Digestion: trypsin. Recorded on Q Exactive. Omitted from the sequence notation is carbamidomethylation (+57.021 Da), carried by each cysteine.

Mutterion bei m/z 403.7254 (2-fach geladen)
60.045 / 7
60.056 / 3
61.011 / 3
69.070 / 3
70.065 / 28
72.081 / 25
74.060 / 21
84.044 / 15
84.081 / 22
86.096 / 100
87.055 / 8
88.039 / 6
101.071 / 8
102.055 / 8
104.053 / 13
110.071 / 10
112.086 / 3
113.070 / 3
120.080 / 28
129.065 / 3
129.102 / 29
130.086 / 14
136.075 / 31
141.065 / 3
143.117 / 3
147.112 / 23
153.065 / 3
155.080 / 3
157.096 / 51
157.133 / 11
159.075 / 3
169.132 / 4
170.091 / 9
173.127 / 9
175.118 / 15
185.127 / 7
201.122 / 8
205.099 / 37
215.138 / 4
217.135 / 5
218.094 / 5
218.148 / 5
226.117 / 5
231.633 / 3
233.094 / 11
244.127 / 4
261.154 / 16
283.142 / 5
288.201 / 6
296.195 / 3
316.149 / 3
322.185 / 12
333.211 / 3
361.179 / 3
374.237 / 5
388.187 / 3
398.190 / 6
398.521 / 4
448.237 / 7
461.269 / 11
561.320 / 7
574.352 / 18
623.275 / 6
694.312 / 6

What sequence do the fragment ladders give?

The precursor appears at m/z 403.7254 with charge 2+; its neutral mass is 805.436 Da.

y ions in order from the C-terminus, measured from water plus a proton (19.018):
y1 147.112: +128.094 = K
y2 261.154: +114.042 = N
y3 374.237: +113.083 = L/I
y4 461.269: +87.032 = S
y5 574.352: +113.083 = L/I
Taking the last y ion from MH+ leaves 232.09 = tentatively M + T, order unknown

So far the sequence reads {232.09}LSLNK, with masses in place of the unread parts. Any L could be I.

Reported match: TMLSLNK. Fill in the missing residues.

232.09 = TM (calculated 232.088)
Its calculated mass is 805.437 Da, and the precursor gives 805.436.

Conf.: 99%
Assignments: y1 +K = 147.112; y2 +N = 261.154; y3 +L = 374.237; y4 +S = 461.269; y5 +L = 574.352; b2 +TM = 233.094; y1-H2O = 129.102; y1-NH3 = 130.086; y2-NH3 = 244.127; a1 = 74.060; a2 = 205.099; S immonium = 60.045; K-NH3 immonium = 84.081; L/I immonium = 86.096; N immonium = 87.055; M immonium = 104.053